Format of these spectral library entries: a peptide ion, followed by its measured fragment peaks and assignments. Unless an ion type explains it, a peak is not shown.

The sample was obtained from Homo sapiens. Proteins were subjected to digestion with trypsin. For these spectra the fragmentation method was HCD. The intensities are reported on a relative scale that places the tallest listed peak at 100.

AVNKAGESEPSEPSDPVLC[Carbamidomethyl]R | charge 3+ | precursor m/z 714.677
(102.055, 16) E immonium
(143.118, 31) a2
(157.097, 15) internal PS-CO
(167.081, 23) internal PS-H2O
(171.112, 17) b2
(175.119, 9) y1
(185.092, 23) internal PS
(199.071, 5) internal ES-H2O
(217.082, 5) internal ES
(243.144, 7) internal NK
(268.129, 5) b3-NH3
(282.108, 9) internal PSD-H2O
(285.155, 6) b3
(296.124, 30) internal SEP-H2O
(300.118, 24) internal PSD
(314.134, 21) internal SEP
(322.680, 13) y5 2+
(335.149, 9) y2
(448.233, 13) y3
(472.236, 63) y8 2+
(484.287, 7) b5
(547.300, 5) y4
(613.245, 5) internal PSEPSD
(619.794, 3) y11-H2O 2+
(620.296, 3) y11-H2O 2+ isotope
(628.799, 18) y11 2+
(644.354, 100) y5
(670.353, 9) b7
(757.382, 5) b8
(759.380, 15) y6
(846.413, 20) y7
(868.414, 9) b9-H2O
(886.425, 34) b9
(943.464, 94) y8
(1052.497, 5) b11-H2O
(1070.508, 4) b11
(1072.508, 7) y9
(1159.542, 7) y10
(1181.543, 5) b12-H2O
(1199.552, 15) b12
(1256.590, 6) y11
Confidence in the match: 99%

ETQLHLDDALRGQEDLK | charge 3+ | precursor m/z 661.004
(101.071, 24) Q immonium
(102.055, 6) a1
(110.071, 16) H immonium
(129.102, 44) y1-H2O
(130.086, 24) y1-NH3
(147.113, 47) y1
(203.102, 7) a2
(212.103, 4) internal TQ-H2O
(213.087, 12) b2-H2O
(223.155, 6) internal LH-CO
(230.113, 6) internal TQ
(231.097, 4) b2
(242.186, 10) y2-H2O
(251.150, 11) internal LH
(260.196, 100) y2
(341.145, 23) b3-H2O
(359.155, 16) b3
(375.223, 5) y3
(472.240, 4) b4
(515.287, 16) y9 2+
(572.801, 9) y10 2+
(591.287, 6) b5-H2O
(609.298, 6) b5
(617.990, 8) y16 3+
(630.314, 8) y11 2+
(655.000, 39) parent-H2O 3+
(686.856, 20) y12 2+
(755.385, 41) y13 2+
(811.927, 15) y14 2+
(852.401, 31) b15-H2O 2+
(861.406, 35) b15 2+
(875.958, 4) y15 2+
(917.950, 5) b16 2+
Confidence in the match: 99%

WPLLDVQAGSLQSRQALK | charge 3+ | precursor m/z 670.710
(147.113, 12) y1
(159.092, 65) W immonium
(183.149, 37) internal PL-CO
(211.144, 18) internal PL
(256.143, 7) a2
(260.197, 7) y2
(324.229, 7) internal PLL
(397.225, 7) b3
(439.256, 12) internal PLLD
(579.842, 12) y11 2+
(608.681, 11) y17 3+
(625.329, 10) b5
(643.865, 16) y12 2+
(693.397, 51) y13 2+
(702.434, 12) y6
(750.913, 49) y14 2+
(807.452, 78) y15 2+
(863.998, 53) y16 2+
(912.524, 78) y17 2+
(913.023, 100) y17 2+ isotope
(1087.619, 40) y10
(1158.660, 45) y11
Confidence in the match: 99%

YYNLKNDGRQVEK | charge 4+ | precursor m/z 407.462
(129.102, 42) y1-H2O
(130.086, 11) y1-NH3
(136.076, 100) Y immonium
(147.113, 11) y1
(299.138, 8) a2
(358.705, 13) y6 2+
(416.218, 4) y7 2+
(473.240, 5) y8 2+
(537.288, 5) y9 2+
(593.829, 7) y10 2+
(716.404, 4) y6
(831.432, 4) y7
(945.468, 5) y8
Confidence in the match: 99%